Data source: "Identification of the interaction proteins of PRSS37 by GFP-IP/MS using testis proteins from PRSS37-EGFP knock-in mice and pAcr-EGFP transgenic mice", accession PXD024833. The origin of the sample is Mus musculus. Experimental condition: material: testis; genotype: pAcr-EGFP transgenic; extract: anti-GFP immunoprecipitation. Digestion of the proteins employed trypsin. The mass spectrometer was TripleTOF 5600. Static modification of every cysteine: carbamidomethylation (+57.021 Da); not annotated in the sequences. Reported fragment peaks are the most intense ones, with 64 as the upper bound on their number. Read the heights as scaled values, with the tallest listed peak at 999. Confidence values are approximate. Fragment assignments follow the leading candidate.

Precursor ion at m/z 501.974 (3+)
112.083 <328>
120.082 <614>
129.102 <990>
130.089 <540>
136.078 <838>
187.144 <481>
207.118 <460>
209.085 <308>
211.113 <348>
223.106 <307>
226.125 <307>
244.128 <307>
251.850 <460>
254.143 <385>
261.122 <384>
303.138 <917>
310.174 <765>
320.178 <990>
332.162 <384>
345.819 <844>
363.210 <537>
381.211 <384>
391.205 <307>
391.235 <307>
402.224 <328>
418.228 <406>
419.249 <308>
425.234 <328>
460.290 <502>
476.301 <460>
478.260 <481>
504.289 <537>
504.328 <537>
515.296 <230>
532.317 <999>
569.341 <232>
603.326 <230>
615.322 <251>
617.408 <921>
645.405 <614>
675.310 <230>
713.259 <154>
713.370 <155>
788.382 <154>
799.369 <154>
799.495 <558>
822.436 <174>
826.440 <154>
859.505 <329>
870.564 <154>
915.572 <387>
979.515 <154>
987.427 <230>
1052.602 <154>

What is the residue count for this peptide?
Number of residues: 13.

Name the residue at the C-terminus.
It is lysine (K).

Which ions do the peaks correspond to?
| m/z | ion |
|---|---|
| 310.174 | y2 |
| 381.211 | y3 |
| 478.260 | y4 |
| 859.505 | y8 |
| 320.178 | b2 |
| 532.317 | b4 |
| 645.405 | b5 |
| 799.495 | b7 |
| 129.102 | y1-18 |
| 515.296 | b4-17 |
| 391.235 | b7-18^2 |
| 504.328 | a4 |
| 617.408 | a5 |
| 136.078 | Imm-Y |

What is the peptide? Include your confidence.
{"YRVLLPGVKPAYK": "99%"}

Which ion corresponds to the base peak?
m/z: 532.317 | Ion: b4 | Description: the first 4 residues (YRVL), charge 1+

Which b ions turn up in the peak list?
b2, b4, b5 and b7.

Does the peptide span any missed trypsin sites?
1, namely after R2.